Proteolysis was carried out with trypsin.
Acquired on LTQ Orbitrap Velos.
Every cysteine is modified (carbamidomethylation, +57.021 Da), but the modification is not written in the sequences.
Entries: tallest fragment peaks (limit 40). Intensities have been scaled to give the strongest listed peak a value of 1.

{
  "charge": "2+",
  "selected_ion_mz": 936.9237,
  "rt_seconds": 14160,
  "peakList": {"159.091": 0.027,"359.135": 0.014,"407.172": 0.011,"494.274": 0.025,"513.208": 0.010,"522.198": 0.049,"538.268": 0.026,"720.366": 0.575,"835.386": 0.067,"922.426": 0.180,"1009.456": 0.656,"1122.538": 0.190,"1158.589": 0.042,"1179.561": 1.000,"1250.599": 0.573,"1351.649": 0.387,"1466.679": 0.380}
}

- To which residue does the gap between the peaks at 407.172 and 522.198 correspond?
  The separation is 115.026, consistent with aspartate (D) at residue mass 115.027.

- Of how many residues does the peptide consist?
  Number of residues: 17.

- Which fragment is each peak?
  159.091  imm(W)
359.135  int(GWD)
407.172  b(3)
494.274  y(4)
522.198  b(4)
720.366  y(6)
835.386  y(7)
922.426  y(8)
1009.456  y(9)
1122.538  y(10)
1179.561  y(11)
1250.599  y(12)
1351.649  y(13)
1466.679  y(14)

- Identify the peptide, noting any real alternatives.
  1. YGWDTAGLSSDPETFAR | 99%

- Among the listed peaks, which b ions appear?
  b3 and b4.

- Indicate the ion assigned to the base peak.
  Peak m/z 1179.561 -> y(11): the last 11 residues (GLSSDPETFAR), charge 1+.

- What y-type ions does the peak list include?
  y4, y6, y7, y8, y9, y10, y11, y12, y13 and y14.